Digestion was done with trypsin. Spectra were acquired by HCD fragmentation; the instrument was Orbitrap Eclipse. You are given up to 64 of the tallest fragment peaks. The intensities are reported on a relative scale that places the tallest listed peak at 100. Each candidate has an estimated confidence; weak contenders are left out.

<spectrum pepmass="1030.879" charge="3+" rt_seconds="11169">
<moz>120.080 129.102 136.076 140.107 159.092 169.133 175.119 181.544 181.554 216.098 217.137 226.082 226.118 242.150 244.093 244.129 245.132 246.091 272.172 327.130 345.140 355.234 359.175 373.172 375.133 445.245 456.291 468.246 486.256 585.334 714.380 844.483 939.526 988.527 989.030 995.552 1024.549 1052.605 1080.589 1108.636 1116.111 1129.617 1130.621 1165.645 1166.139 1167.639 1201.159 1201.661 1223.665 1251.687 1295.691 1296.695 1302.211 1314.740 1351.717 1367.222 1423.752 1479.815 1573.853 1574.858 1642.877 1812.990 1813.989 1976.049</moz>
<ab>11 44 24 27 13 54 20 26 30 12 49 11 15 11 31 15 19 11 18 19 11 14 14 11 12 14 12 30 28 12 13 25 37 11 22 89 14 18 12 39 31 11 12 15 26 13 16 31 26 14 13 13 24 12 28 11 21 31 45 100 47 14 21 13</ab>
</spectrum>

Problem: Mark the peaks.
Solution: 175.12 (y1), 272.17 (y2), 456.29 (y3), 585.33 (y4), 714.38 (y5), 995.55 (y8), 1108.64 (y9), 1223.67 (y10), 1351.72 (y11), 1479.82 (y12), 1642.88 (y13), 1812.99 (y15), 1976.05 (y16), 988.53 (y16 2+), 1080.59 (y18 2+), 1116.11 (y19 2+), 1165.65 (y20 2+), 1201.16 (y21 2+), 1251.69 (y22 2+), 1302.21 (y23 2+), 1423.75 (y25 2+), 245.13 (b2), 359.18 (b3), 217.14 (a2), 216.10 (internal NE-CO), 226.08 (internal NE-H2O), 242.15 (internal AVA), 244.09 (internal NE), 246.09 (internal MN), 327.13 (internal NET-H2O), 345.14 (internal NET), 355.23 (internal AVAL), 375.13 (internal MNE), 136.08 (immonium Y), 989.03 (y16 2+ iso1), 1166.14 (y20 2+ iso1), 1201.66 (y21 2+ iso1), 1813.99 (y15 iso1)

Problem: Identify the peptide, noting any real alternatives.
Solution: LMNETTAVALAYGIYKQDLPALEEK(+56.03)PR
Assignment confidence: highly likely
Close rivals: nothing close

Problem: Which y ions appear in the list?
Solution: y1, y2, y3, y4, y5, y8, y9, y10, y11, y12, y13, y15, y16, y18, y19, y20, y21, y22, y23 and y25.

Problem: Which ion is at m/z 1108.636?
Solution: The identity of the m/z 1108.636 peak is y9: the last 9 residues (LPALEEKPR), charge 1+.

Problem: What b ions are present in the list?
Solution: b2 and b3.

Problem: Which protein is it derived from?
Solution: Heat shock 70 kDa protein 4 (HSPA4, P34932, Homo sapiens), residues 170 to 196.